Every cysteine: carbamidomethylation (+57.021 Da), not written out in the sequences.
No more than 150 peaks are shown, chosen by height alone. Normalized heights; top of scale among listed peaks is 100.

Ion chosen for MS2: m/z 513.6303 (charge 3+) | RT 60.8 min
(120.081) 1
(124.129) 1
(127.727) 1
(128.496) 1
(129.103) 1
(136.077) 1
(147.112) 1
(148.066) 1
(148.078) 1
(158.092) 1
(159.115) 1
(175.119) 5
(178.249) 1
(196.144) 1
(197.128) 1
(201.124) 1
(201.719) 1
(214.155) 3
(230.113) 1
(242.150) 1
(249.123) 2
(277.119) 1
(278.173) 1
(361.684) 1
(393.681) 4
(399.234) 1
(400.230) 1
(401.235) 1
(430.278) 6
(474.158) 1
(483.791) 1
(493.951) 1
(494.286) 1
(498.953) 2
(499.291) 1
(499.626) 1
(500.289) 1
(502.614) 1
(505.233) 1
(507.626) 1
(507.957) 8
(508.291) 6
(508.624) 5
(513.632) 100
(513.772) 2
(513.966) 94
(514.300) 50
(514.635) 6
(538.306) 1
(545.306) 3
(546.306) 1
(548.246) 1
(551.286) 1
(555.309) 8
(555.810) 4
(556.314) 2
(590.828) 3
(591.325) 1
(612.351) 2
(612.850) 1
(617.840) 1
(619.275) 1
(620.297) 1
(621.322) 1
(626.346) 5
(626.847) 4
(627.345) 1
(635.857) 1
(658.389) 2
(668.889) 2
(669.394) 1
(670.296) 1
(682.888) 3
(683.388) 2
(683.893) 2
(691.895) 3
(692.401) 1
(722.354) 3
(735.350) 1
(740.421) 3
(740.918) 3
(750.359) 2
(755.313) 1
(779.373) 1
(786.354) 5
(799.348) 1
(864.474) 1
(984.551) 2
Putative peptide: RIERPTQLDAALR
Est. probability: 99%
PTMs: none | Formula: C65H115N23O20 | Share of listed intensity explained: 83% | Bonds covered: 9 of 12 | Protein's organism: Caenorhabditis elegans | Precursor neutral mass: 1537.869 Da
Explained peaks: 513.632 parent+++; 513.966 parent+++ 13C; 514.300 parent+++ 13C2; 507.957 parent-NH3+++; 555.309 b9++; 508.291 parent-NH3+++ 13C; 514.635 parent+++ 13C3; 430.278 y4; 175.119 y1; 508.624 parent-NH3+++ 13C2; 626.346 b11++; 555.810 b9++ 13C; 626.847 b11++ 13C; 691.895 y12++; 590.828 b10++; 682.888 b12++; 545.306 y5; 214.155 int. QL-CO; 683.388 b12++ 13C; 556.314 b9++ 13C2; 658.389 y6; 683.893 b12++ 13C2; 984.551 y9; 507.626 parent-H2O+++; 864.474 b7-NH3; 278.173 b4++; 538.306 b4-NH3; 230.113 int. TQ; 399.234 b3; 692.401 y12++ 13C; 627.345 b11++ 13C2; 546.306 y5 13C; 591.325 b10++ 13C; 158.092 y1-NH3; 242.150 int. QL

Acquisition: Organism: Caenorhabditis elegans. Recorded for this sample: material: whole body; genotype: wild type; treatment: Escherichia coli OP50 (control); time: 12 h post L4 (young adult); medium: peptone-free medium plates. Digestion of the proteins employed trypsin. The instrument was Orbitrap Fusion Lumos, and the fragmentation method was HCD.